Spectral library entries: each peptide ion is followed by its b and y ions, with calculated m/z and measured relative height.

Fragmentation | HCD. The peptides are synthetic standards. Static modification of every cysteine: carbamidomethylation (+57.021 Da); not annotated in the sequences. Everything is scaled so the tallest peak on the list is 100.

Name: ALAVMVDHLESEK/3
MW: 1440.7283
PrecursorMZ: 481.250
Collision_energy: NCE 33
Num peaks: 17
147.113 100 y1
185.128 99 b2
256.166 21 b3
276.155 9 y2
363.187 35 y3
371.690 16 y6^2
429.204 41 y7^2
478.738 35 y8^2
492.230 19 y4
544.258 76 y9^2
593.792 22 y10^2
605.314 25 y5
629.311 23 y11^2
742.373 47 y6
857.400 88 y7
956.468 61 y8
1087.509 63 y9

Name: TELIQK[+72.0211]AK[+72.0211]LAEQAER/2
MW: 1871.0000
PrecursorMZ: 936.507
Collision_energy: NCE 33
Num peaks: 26
175.119 20 y1
231.098 88 b2
304.162 6 y2
344.182 64 b3
375.199 12 y3
457.266 10 b4
503.257 20 y4
544.291 2 y9^2
585.324 4 b5
632.300 21 y5
644.349 2 y10^2
703.337 47 y6
708.378 2 y11^2
749.412 1 b12^2
785.440 6 b6
816.421 50 y7
821.462 1 y13^2
856.477 4 b7
1016.537 57 y8
1056.594 2 b8
1087.574 100 y9
1169.678 1 b9
1287.690 69 y10
1415.749 70 y11
1528.833 17 y12
1641.917 4 y13

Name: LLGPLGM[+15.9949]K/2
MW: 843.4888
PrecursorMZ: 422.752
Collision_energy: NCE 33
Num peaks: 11
147.113 38 y1
227.175 33 b2
281.157 23 y5^2
284.197 5 b3
294.148 13 y2
309.668 6 y6^2
351.170 41 y3
464.254 17 y4
561.307 23 y5
618.328 100 y6
731.412 23 y7

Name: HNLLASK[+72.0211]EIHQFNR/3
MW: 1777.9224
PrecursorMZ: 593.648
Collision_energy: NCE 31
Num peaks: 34
175.119 61 y1
239.642 3 b4^2
252.109 100 b2
289.162 14 y2
351.178 55 y5^2
365.193 17 b3
407.720 21 y6^2
418.735 2 b7^2
436.230 42 y3
472.241 4 y7^2
478.277 13 b4
539.798 3 b9^2
549.314 41 b5
564.289 64 y4
572.299 2 y8^2
608.328 20 b10^2
615.815 9 y9^2
636.346 13 b6
651.333 74 y10^2
672.357 17 b11^2
701.348 86 y5
707.875 38 y11^2
764.418 23 y12^2
814.432 40 y6
821.439 38 y13^2
836.462 12 b7
943.474 39 y7
965.505 21 b8
1078.589 9 b9
1143.591 5 y8
1215.648 3 b10
1230.623 27 y9
1301.660 38 y10
1414.744 1 y11

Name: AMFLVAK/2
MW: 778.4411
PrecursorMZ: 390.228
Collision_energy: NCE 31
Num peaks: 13
147.113 22 y1
203.085 24 b2
218.150 37 y2
289.189 6 y5^2
317.218 28 y3
350.153 5 b3
354.709 2 y6^2
430.302 20 y4
463.237 2 b4
562.306 1 b5
577.371 100 y5
633.343 3 b6
708.411 14 y6

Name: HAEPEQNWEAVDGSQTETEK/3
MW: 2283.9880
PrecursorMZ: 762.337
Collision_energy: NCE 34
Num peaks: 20
147.113 38 y1
209.103 19 b2
276.155 11 y2
338.146 37 b3
377.203 25 y3
496.715 20 b8^2
564.241 19 b5
607.293 23 y5
692.300 27 b6
735.352 11 y6
806.343 92 b7
822.384 14 y7
879.405 54 y8
992.422 41 b8
994.432 100 y9
1093.501 30 y10
1121.465 21 b9
1164.538 60 y11
1192.502 32 b10
1293.580 15 y12

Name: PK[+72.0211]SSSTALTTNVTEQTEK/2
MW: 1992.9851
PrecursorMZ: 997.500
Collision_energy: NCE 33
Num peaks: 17
147.113 19 y1
298.176 100 b2
377.203 18 y3
385.208 67 b3
472.240 22 b4
505.262 34 y4
634.304 25 y5
735.352 64 y6
948.463 23 y8
1049.511 44 y9
1150.559 78 y10
1263.643 49 y11
1334.680 39 y12
1435.728 21 y13
1522.760 29 y14
1609.792 33 y15
1696.824 65 y16

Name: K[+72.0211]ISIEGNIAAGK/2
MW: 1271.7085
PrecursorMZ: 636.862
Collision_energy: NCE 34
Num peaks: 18
147.113 23 y1
204.134 11 y2
275.171 15 y3
287.171 1 y6^2
314.207 21 b2
346.208 25 y4
401.239 17 b3
459.293 7 y5
514.324 1 b4
573.336 2 y6
630.357 19 y7
643.366 1 b5
759.400 25 y8
814.430 2 b7
872.484 15 y9
927.515 1 b8
959.516 100 y10
1072.600 9 y11

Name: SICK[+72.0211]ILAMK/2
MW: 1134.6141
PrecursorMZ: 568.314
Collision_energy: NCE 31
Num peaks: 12
147.113 100 y1
201.123 83 b2
278.153 27 y2
349.190 54 y3
388.241 2 y6^2
462.274 59 y4
561.270 1 b4
575.359 42 y5
674.354 9 b5
775.475 49 y6
787.438 3 b6
935.505 3 y7

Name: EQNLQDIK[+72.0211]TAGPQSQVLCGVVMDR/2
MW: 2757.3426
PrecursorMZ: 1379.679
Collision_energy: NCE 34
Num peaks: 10
175.119 74 y1
258.108 45 b2
372.151 36 b3
421.186 67 y3
485.235 26 b4
520.255 80 y4
619.323 19 y5
676.345 91 y6
728.321 27 b6
1545.751 100 y14

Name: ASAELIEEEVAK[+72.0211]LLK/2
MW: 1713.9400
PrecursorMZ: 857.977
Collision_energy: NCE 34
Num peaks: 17
147.113 21 y1
159.076 17 b2
230.114 13 b3
260.197 13 y2
359.156 49 b4
373.281 22 y3
472.240 40 b5
573.397 38 y4
585.324 7 b6
644.434 38 y5
743.503 25 y6
872.545 25 y7
972.452 4 b9
1001.588 40 y8
1130.630 100 y9
1243.714 72 y10
1356.798 23 y11